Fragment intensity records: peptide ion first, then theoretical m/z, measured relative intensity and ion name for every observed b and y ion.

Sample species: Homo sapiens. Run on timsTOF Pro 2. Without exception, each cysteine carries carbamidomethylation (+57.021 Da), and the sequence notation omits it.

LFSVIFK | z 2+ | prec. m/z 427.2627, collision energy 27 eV
* m=294.181;h=0.368 "y2"
* m=407.265;h=0.242 "y3"
* m=447.260;h=1.000 "b4"
* m=506.334;h=0.731 "y4"
* m=593.366;h=0.423 "y5"
* m=740.434;h=0.319 "y6"

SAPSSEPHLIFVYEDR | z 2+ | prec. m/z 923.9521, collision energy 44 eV
* m=419.188;h=1.000 "y3"
* m=559.236;h=0.612 "b6"
* m=681.320;h=0.551 "y5"
* m=828.389;h=0.326 "y6"
* m=906.432;h=0.252 "b9"
* m=941.473;h=0.354 "y7"
* m=1054.557;h=0.673 "y8"
* m=1288.668;h=0.082 "y10"

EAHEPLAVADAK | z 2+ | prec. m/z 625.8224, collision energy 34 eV
* m=338.146;h=0.438 "b3"
* m=404.214;h=0.331 "y4"
* m=467.188;h=0.370 "b4"
* m=564.241;h=0.672 "b5"
* m=574.320;h=0.295 "y6"
* m=677.325;h=0.242 "b6"
* m=687.404;h=0.363 "y7"
* m=748.362;h=0.263 "b7"
* m=784.456;h=1.000 "y8"
* m=847.431;h=0.327 "b8"
* m=913.499;h=0.174 "y9"
* m=918.468;h=0.388 "b9"
* m=1033.495;h=0.135 "b10"

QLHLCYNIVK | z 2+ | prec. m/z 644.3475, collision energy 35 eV
* m=379.209;h=0.683 "b3"
* m=473.308;h=0.717 "y4"
* m=492.293;h=0.858 "b4"
* m=636.372;h=1.000 "y5"
* m=796.402;h=0.817 "y6"
* m=815.387;h=0.292 "b6"
* m=929.430;h=0.525 "b7"
* m=1042.514;h=0.692 "b8"
* m=1046.545;h=0.433 "y8"
* m=1141.582;h=0.383 "b9"
* m=1159.629;h=0.508 "y9"